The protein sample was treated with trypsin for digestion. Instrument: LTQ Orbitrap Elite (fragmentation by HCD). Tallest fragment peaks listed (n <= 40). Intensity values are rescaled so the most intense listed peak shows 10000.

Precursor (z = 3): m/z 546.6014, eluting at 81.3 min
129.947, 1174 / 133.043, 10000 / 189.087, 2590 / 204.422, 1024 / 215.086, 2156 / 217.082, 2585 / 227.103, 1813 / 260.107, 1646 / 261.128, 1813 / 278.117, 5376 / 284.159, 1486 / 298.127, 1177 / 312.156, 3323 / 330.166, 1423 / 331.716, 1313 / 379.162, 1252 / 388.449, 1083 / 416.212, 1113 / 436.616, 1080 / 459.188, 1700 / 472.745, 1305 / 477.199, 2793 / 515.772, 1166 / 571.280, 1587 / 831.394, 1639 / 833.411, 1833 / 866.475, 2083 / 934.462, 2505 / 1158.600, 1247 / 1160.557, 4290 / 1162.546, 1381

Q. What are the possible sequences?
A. DTLM[Oxidation]ISRTPEVTC[Carbamidomethyl]V
Confidence in the match: 99%

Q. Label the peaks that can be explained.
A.
Imm-C(cam)	133.043
a2	189.087
b2	217.082
internal-PE	227.103
y2-H2O	260.107
internal-LM[Oxidation]	261.128
y2	278.117
b3-H2O	312.156
b3	330.166
y3	379.162
b4-H2O	459.188
b4	477.199
b7	833.411
b8	934.462
b10	1160.557

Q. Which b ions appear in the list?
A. b2, b3, b4, b7, b8 and b10.

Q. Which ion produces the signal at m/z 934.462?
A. The annotation at m/z 934.462 is b8, which stands for the first 8 residues (DTLMISRT), charge 1+.

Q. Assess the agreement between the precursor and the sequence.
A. The calculated m/z is 546.6006, so the error is +1.4 ppm.